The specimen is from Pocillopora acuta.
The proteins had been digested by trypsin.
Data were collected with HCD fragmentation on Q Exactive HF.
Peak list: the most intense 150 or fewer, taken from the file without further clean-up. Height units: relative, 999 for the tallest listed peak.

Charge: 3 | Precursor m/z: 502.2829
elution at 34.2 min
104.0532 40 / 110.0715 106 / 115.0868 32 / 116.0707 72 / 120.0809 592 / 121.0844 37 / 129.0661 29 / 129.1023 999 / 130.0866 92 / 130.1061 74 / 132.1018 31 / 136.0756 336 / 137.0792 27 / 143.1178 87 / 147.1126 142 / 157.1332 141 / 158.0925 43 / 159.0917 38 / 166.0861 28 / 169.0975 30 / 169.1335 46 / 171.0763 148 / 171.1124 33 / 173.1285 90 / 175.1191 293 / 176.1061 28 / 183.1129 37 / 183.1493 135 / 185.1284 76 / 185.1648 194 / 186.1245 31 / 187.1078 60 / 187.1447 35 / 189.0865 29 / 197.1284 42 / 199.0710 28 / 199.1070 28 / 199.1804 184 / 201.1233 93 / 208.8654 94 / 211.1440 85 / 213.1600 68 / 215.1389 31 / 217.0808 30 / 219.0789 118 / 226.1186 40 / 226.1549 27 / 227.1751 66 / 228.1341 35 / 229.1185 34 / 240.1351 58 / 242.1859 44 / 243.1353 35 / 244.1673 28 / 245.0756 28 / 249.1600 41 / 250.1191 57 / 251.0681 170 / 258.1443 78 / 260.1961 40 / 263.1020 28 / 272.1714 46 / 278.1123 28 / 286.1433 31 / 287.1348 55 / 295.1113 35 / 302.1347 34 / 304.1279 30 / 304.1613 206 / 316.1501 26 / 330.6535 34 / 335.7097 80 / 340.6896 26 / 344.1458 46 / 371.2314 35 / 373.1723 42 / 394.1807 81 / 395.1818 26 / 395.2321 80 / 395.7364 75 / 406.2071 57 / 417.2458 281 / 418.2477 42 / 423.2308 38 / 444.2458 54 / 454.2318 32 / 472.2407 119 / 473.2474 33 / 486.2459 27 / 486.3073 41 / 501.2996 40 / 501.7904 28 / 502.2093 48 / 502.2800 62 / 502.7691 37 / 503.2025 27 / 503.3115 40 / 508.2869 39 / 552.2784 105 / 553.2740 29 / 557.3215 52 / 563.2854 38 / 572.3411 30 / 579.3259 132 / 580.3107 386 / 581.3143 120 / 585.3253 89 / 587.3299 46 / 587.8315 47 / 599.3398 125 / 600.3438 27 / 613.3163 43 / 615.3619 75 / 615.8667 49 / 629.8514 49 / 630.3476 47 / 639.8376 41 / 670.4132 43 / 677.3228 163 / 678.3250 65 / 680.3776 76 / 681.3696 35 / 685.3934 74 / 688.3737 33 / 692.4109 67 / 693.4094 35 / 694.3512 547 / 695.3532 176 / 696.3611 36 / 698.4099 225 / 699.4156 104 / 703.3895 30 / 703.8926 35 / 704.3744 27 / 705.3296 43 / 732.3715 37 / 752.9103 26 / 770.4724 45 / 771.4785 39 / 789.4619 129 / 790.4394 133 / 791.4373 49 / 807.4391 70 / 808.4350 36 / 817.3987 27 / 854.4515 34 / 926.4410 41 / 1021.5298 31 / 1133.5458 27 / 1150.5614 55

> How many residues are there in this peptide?
Residues: 12.

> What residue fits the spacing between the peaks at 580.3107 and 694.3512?
Observed 114.0405, residue mass 114.0429, matched to asparagine (N).

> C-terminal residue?
R (arginine).

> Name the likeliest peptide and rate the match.
* ILKEDVLNYIER: 0.99

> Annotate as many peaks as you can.
175.12 y1
304.16 y2
417.25 y3
580.31 y4
694.35 y5
807.44 y6
1021.53 y8
639.84 y10++
227.18 b2
599.34 b5
698.41 b6
158.09 y1-NH3
287.13 y2-NH3
563.29 y4-NH3
677.32 y5-NH3
1133.55 y9-NH3
169.13 b3-H2O++
199.18 a2
670.41 a6
502.28 prec+++
344.15 internal-EDV
371.23 internal-LKE
373.17 internal-KED
472.24 internal-KEDV
136.08 imm Y
137.08 imm Y iso1
418.25 y3 iso1
473.25 internal-KEDV iso1
581.31 y4 iso1
600.34 b5 iso1
678.33 y5-NH3 iso1
695.35 y5 iso1
696.36 y5 iso2
699.42 b6 iso1

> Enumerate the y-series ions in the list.
y1, y2, y3, y4, y5, y6, y8 and y10.

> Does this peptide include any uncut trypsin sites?
Yes, 1; the enzyme did not cut after K3.

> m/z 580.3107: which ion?
Peak m/z 580.3107 -> y4: the last 4 residues (YIER), charge 1+.

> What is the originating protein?
Dihydrolipoamide acetyltransferase component of pyruvate dehydrogenase complex (pdam_00005349, A0A3M6U2U5, Pocillopora damicornis), residues 230 to 241.